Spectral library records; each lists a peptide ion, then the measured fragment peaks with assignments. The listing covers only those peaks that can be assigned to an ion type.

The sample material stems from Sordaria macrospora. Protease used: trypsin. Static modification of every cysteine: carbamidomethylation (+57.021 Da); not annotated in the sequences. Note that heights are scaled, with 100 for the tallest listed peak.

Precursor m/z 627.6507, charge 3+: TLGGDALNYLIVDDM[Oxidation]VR
136.076 87 Y immonium
175.119 6 y1
187.143 78 a2
215.139 19 b2
274.186 9 y2
357.224 6 y3-CH4SO
421.220 9 y3
472.252 12 y4-CH4SO
497.236 12 b6-H2O
536.243 10 y4
651.278 42 y5
686.341 49 y6-CH4SO
742.364 18 b8
750.343 100 y6
799.429 63 y7-CH4SO
863.424 57 y7
887.427 10 b9-H2O
905.424 8 b9
912.507 13 y8-CH4SO
976.505 11 y8
Certainty: confident, 99%

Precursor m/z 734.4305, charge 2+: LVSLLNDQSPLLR
173.128 9 int SL-CO
175.119 13 y1
185.164 40 a2
187.106 1 int VS
199.180 3 int LL-CO
201.123 15 int SL
213.160 26 b2
227.175 4 int LL
228.132 2 int LN
282.181 22 b3-H2O
288.203 3 y2
296.196 2 int SLL-H2O
300.191 24 b3
314.206 10 int SLL
385.279 5 a4
395.265 13 b4-H2O
413.276 7 b4
481.318 2 y4-NH3
498.338 27 y4
526.358 1 b5
585.373 21 y5
695.420 2 y6-H2O
696.400 3 y6-NH3
713.427 33 y6
828.455 30 y7
925.468 7 y8-NH3
942.499 100 y8
1038.557 6 y9-NH3
1055.579 61 y9
1168.665 17 y10
1238.661 5 y11-NH3
1255.700 63 y11
Certainty: confident, 99%

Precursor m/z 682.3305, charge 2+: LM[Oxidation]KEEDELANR
102.055 6 E immonium
175.119 5 y1
197.129 11 b2-CH4SO
261.127 22 b2
276.137 6 int M[Oxidation]K
289.160 9 y2
360.200 19 y3
473.287 8 y4
518.263 8 b4
552.267 52 y9^2
593.789 15 y10-CH4SO^2
602.322 32 y5
625.788 20 y10^2
650.329 38 p-CH4SO^2
717.347 32 y6
846.397 53 y7
975.440 93 y8
1103.539 100 y9
Certainty: confident, 99%